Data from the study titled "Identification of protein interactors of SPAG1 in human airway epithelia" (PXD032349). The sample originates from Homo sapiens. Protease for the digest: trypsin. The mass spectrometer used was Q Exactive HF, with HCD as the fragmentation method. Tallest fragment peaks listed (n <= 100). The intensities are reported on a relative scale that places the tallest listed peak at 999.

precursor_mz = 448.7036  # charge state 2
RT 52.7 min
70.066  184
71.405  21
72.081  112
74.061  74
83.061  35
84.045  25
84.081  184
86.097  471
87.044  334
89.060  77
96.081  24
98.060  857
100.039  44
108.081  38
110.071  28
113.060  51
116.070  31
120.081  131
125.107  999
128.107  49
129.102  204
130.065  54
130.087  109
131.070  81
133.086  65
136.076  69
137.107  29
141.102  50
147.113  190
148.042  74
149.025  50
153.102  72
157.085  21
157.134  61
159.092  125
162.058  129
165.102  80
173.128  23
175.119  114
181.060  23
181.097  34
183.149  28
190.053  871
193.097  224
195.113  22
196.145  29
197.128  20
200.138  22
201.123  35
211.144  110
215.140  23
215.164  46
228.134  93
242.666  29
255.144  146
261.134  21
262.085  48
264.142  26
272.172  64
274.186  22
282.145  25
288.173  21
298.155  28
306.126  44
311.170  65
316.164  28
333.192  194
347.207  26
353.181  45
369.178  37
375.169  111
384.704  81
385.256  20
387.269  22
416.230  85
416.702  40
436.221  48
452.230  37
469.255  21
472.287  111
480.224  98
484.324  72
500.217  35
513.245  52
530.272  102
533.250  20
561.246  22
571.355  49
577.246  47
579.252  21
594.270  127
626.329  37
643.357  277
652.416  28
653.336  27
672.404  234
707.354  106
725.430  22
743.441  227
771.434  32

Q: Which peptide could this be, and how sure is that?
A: [Acetyl]-M[Oxidation]VGAM[Oxidation]WK, probability 95%

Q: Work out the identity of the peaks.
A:
V immonium 72.081
K-NH3 immonium 84.081
y1-H2O+ 129.102
y1-NH3+ 130.087
y1+ 147.113
W immonium 159.092
a1+ 162.058
b1+ 190.053
b3-CH4SO+ 282.145
y2-NH3+ 316.164
y2+ 333.192
b4-CH4SO+ 353.181
y3-CH4SO+ 416.230
prec-CH4SO++ 416.702
y3+ 480.224
b5-CH4SO+ 500.217
y6-CH4SO+ 643.357
y6+ 707.354